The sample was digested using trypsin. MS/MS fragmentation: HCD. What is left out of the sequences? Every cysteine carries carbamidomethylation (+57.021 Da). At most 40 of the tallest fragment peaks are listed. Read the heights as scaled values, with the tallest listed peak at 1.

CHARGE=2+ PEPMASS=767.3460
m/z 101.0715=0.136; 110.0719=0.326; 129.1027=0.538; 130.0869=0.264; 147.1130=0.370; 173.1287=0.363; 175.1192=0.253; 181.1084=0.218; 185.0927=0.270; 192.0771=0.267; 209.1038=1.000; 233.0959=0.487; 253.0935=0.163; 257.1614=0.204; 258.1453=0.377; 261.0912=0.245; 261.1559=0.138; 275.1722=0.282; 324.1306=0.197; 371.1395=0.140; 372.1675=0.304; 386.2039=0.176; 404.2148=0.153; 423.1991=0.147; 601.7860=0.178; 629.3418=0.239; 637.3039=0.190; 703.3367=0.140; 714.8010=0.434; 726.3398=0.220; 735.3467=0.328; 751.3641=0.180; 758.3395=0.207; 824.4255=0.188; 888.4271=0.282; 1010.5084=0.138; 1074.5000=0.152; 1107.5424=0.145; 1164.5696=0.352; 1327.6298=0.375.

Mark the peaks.
imm(Q) at 101.0715, imm(H) at 110.0719, y1-H2O at 129.1027, y1-NH3 at 130.0869, y1 at 147.1130, a2 at 233.0959, y2-H2O at 257.1614, y2-NH3 at 258.1453, b2 at 261.0912, y2 at 275.1722, b4-H2O at 371.1395, y3-H2O at 386.2039, y3 at 404.2148, y10^2+ at 601.7860, y11^2+ at 637.3039, p-CH4SO^2+ at 735.3467, y6 at 751.3641, p-H2O^2+ at 758.3395, y7-CH4SO at 824.4255, y7 at 888.4271, y8-CH4SO at 1010.5084, y8 at 1074.5000

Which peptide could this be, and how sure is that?
EMAGAWHM(ox)TVEQK
Confidence in the match: 99%

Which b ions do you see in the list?
b2.

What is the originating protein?
Phosphatidylinositol 4-kinase alpha (PI4KA, P42356), residues 1251 to 1263.

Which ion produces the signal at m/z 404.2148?
What appears at m/z 404.2148 is y3, namely the last 3 residues (EQK), charge 1+.

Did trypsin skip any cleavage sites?
No missed sites.